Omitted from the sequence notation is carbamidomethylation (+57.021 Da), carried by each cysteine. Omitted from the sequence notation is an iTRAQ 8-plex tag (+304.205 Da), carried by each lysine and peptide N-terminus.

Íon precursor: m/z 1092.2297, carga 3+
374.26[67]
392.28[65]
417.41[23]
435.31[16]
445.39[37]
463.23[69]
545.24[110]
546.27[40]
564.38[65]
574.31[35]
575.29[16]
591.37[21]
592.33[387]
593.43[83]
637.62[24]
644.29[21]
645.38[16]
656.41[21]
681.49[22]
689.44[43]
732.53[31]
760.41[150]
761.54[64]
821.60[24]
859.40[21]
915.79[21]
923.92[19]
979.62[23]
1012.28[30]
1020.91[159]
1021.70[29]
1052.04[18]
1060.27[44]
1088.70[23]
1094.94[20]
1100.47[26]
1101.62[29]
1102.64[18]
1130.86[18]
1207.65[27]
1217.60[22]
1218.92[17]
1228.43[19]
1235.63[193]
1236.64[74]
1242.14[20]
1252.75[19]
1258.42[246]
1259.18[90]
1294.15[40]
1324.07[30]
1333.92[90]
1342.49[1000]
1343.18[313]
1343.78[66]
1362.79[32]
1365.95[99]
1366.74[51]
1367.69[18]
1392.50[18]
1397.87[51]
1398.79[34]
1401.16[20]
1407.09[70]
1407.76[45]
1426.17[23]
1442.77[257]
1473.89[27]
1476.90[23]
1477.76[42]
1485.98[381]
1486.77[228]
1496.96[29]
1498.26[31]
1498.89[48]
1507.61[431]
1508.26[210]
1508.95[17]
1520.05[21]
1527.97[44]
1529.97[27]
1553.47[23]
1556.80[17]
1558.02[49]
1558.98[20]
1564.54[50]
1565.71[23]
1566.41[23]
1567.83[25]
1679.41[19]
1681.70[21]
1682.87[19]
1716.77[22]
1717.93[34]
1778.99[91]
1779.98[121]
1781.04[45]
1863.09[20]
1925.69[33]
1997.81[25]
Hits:
#1 SAEPAPCAFPPELLESLALRFEAPDSR - 99%
Modified residues: only the fixed ones
Elemental formula: C139[13C]7H228N37[15N]O45S
Precursor mass error: +0.8 ppm
Explained intensity: 49%
Bonds covered: 10 of 26
Source protein: Protein KTI12 homolog (Kti12, Q5I0L7)
Protein positions: 192-218
Neutral mass: 3273.667 Da
Peak identities: 392.28 = b1, 435.31 = a2, 463.23 = b2, 545.24 = y5, 546.27 = y5 M+1, 564.38 = a3, 574.31 = b3-H2O, 575.29 = b3-H2O M+1, 592.33 = b3, 593.43 = b3 M+1, 681.49 = y12^2, 689.44 = b4, 760.41 = b5, 761.54 = b5 M+1, 1020.91 = y18^2, 1207.65 = a9, 1217.60 = b9-H2O, 1235.63 = b9, 1236.64 = b9 M+1, 1258.42 = y22^2, 1342.49 = y24^2, 1343.78 = y12-H2O, 1365.95 = b22^2, 1401.16 = b23^2, 1498.26 = b25-H2O^2, 1507.61 = b25^2

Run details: Sample source (organism): Rattus rattus. Experimental condition: material: INS-1E insulinoma cells; strain: INS-1E. Cleavage enzyme: trypsin. Spectra were recorded on LTQ Orbitrap Velos using CID fragmentation. Fragment tolerance: 0.5 m/z.